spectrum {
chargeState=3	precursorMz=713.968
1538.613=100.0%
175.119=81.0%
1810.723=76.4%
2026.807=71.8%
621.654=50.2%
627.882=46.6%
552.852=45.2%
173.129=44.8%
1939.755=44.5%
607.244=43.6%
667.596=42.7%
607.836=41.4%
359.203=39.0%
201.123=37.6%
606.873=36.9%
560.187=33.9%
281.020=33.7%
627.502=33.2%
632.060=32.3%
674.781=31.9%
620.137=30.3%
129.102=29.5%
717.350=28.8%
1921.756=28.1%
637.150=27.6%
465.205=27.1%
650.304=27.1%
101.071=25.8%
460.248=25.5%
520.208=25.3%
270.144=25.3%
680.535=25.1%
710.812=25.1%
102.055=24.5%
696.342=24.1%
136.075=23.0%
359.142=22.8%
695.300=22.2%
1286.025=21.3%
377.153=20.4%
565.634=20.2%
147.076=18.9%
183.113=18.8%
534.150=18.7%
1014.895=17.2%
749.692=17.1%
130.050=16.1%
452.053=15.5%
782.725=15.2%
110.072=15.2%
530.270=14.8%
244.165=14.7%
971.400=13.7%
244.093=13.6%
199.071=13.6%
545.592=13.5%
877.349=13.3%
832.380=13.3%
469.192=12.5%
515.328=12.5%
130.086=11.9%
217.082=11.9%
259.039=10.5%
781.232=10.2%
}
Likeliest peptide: LSEGSQPAEEEEDQETPSR with a sodium ion in place of a proton (+21.982 Da) (unlocalised) [90%]
Protein's organism: Homo sapiens
Annotation: 1538.61 = y13; 175.12 = y1; 1810.72 = y16; 2026.81 = y18; 173.13 = a2; 1939.76 = y17; 359.20 = y3; 201.12 = b2; 717.35 = y6; 1921.76 = y17-H2O; 101.07 = imm(Q); 460.25 = y4; 102.06 = imm(E); 183.11 = b2-H2O; 877.35 = y15^2+; 832.38 = y7

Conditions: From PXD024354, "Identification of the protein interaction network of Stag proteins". Source species: Homo sapiens. Experimental condition: strain: HCT116 RAD21-mAID-mClover OsTIR1; material: chromatin-bound protein immunoprecipitate. Proteolytic enzyme: trypsin. Measurements were performed with Q Exactive as the instrument. Processing: isotope clusters collapsed and converted to charge 1; other peaks left as measured.